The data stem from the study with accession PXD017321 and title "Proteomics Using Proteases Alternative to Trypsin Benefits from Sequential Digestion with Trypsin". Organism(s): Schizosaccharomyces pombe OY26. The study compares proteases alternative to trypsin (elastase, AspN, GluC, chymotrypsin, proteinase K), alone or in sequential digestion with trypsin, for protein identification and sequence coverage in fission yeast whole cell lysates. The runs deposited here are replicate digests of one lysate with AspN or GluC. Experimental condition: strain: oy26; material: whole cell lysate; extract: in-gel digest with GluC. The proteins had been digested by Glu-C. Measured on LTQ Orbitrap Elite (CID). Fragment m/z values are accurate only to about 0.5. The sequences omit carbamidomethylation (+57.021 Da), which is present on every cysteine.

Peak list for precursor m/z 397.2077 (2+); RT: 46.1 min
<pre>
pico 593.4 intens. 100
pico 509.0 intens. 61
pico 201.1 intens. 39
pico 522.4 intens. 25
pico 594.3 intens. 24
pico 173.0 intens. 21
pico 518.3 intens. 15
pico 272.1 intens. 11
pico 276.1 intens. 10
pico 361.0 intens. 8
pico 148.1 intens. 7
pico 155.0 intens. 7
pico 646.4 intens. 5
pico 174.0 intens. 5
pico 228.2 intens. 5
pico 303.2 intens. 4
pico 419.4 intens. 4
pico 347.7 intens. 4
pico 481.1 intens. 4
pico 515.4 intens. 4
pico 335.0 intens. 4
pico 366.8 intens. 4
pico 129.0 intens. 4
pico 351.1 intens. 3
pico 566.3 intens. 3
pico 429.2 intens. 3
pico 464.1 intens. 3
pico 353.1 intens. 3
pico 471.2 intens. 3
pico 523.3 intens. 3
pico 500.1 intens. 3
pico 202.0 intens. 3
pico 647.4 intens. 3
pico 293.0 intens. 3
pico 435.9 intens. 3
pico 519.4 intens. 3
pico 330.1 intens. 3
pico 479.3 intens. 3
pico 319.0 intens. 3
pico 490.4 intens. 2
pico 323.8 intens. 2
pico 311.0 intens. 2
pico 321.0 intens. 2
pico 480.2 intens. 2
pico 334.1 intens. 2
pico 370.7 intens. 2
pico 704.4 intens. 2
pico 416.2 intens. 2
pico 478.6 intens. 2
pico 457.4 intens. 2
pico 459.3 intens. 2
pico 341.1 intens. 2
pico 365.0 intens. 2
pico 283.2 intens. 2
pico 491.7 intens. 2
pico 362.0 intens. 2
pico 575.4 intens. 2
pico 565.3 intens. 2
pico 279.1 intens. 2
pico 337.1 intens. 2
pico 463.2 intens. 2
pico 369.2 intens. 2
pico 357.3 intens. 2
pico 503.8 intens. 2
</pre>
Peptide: AEAFVKE (confidence 0.99)
Precursor error: -1.2 ppm | Backbone bonds with an ion: 4 of 6 | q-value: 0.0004 | Source protein: Pyruvate carboxylase (pyr1, Q9UUE1) | Organism: Schizosaccharomyces pombe | Neutral mass: 792.401 Da
What each peak is: y1 = 148.1, y2 = 276.1, y4 = 522.4, y5 = 593.4, b2 = 201.1, b3 = 272.1, b5 = 518.3, b6 = 646.4, y6-H2O = 704.4, a2 = 173.0, b5 M+1 = 519.4, y4 M+1 = 523.3, y5 M+1 = 594.3